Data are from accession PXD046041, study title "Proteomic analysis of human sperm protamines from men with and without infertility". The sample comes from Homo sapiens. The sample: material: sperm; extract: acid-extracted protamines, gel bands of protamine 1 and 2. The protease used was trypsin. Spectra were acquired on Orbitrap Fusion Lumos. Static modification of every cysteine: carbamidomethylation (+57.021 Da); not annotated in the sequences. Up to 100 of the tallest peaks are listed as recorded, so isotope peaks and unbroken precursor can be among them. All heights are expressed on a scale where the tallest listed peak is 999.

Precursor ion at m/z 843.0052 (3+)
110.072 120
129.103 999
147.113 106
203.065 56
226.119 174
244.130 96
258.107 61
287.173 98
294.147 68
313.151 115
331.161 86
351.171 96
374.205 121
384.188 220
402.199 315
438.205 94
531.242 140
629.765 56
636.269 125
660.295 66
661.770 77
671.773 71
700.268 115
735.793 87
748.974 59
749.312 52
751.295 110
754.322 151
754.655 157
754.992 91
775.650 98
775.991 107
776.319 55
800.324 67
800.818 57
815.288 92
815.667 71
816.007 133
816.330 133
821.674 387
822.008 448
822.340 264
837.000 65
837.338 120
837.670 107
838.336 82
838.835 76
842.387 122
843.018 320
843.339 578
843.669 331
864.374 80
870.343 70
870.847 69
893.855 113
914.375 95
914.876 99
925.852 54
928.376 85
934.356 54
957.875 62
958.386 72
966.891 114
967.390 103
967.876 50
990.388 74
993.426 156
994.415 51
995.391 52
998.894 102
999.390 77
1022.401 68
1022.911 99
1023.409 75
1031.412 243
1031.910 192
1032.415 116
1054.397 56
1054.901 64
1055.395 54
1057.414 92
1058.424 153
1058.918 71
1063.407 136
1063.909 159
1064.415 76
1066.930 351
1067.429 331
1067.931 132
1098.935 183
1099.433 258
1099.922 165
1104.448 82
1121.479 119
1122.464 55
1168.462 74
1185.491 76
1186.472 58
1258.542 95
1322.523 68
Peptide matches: unassigned
Measured neutral mass: 2525.994 Da